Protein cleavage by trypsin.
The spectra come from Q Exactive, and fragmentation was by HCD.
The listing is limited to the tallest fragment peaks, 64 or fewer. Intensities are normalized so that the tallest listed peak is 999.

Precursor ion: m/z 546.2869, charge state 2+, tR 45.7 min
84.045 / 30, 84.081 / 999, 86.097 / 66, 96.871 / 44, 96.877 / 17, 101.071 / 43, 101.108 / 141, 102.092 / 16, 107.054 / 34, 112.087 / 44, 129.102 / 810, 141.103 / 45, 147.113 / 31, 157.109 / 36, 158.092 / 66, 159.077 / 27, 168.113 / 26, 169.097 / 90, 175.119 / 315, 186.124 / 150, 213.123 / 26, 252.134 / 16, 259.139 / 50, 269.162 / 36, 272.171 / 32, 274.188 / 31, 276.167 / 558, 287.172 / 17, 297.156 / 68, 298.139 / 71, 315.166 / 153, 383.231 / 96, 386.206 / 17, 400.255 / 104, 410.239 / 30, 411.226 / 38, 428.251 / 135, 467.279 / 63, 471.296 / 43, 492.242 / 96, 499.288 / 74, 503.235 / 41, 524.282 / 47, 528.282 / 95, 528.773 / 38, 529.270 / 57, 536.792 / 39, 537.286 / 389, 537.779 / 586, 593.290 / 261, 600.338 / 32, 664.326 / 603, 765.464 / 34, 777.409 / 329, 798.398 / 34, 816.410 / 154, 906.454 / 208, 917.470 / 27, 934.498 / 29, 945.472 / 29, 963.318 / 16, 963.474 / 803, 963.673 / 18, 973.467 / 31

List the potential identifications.
- KGEIATSETR, 99%

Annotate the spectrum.
imm. E-H2O	84.045
imm. K-NH3	84.081
imm. L/I	86.097
a(1)	101.108
imm. R-NH3	112.087
y(1)-H2O	157.109
y(1)-NH3	158.092
b(2)-H2O	168.113
b(2)-NH3	169.097
y(1)	175.119
b(2)	186.124
y(2)-NH3	259.139
y(2)	276.167
a(3)	287.172
b(3)-H2O	297.156
b(3)-NH3	298.139
b(3)	315.166
a(4)	400.255
b(4)-H2O	410.239
b(4)-NH3	411.226
b(4)	428.251
a(5)	471.296
y(4)	492.242
b(5)	499.288
precursor-H2O^2+	537.286
precursor-NH3^2+	537.779
y(5)	593.290
b(6)	600.338
y(6)	664.326
y(7)	777.409
b(8)-H2O	798.398
b(8)	816.410
y(8)	906.454
y(9)-H2O	945.472
y(9)	963.474

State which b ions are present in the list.
b2, b3, b4, b5, b6 and b8.